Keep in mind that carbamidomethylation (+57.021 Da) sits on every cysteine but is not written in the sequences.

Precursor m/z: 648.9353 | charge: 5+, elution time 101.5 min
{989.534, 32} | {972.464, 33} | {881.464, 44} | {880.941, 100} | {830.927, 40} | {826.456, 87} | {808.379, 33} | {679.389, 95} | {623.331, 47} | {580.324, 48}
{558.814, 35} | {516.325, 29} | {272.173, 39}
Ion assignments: y5 516.325, y10²⁺ 558.814, y11²⁺ 623.331, b10 972.464
Hits: {"DIKPSGTGESPLANLTDWLEVTREDGVKGR": 0.60}

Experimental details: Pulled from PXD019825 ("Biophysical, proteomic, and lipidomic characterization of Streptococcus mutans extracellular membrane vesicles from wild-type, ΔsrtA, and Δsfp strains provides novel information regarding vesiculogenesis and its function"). The biological material was derived from Streptococcus mutans serotype C. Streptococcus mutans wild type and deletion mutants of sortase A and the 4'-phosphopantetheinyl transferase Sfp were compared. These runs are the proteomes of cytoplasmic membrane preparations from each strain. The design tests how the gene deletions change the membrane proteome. Proteins were cut into peptides with trypsin. These spectra were measured on Q Exactive HF.